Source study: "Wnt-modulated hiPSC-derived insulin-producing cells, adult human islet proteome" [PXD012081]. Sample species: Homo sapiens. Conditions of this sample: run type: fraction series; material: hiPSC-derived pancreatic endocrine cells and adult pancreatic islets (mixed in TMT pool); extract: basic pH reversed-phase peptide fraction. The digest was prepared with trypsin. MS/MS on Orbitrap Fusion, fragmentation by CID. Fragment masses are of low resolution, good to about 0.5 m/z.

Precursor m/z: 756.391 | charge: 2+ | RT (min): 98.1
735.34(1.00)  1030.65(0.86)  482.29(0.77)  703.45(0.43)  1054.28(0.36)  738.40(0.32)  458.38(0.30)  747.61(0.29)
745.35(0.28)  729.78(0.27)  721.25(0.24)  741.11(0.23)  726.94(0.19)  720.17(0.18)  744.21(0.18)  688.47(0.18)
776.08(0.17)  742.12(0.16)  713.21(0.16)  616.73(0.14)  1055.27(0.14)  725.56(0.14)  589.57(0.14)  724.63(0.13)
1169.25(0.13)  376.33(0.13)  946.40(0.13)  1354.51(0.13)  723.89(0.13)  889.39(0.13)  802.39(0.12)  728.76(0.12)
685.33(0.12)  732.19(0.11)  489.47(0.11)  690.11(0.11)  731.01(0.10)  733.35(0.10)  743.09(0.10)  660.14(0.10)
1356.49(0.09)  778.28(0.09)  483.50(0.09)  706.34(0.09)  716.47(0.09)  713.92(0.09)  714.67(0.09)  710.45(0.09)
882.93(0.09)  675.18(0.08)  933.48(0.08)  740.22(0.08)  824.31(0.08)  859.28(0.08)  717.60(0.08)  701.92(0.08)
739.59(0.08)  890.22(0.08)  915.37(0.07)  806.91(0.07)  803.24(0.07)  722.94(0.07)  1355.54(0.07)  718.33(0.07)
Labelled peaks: 482.29 [y4], 710.45 [y6 +LD], 458.38 [b2 +[+229.1629]-ID], 688.47 [b4 +MV], 802.39 [b5 +N], 1030.65 [b7 +LD], 747.61 [prec-H2O^2+], 803.24 [b5 isotope]
Best hit: [+229.1629]-IDMVNLDGSYR
Match confidence: 99%
Modifications: a TMT 6/10/11-plex tag on the N-terminus
Chemical formula: C62[13C]4H107N16[15N]O21S
Calculated mass: 1510.7653 Da
Explained intensity: 24%
Backbone bonds with an ion: 4 of 10
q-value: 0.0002
Organism: Homo sapiens
Measured neutral mass: 1510.767 Da
Order not fixed by the main ion series: I1-D2, M3-V4, L6-D7, G8-R11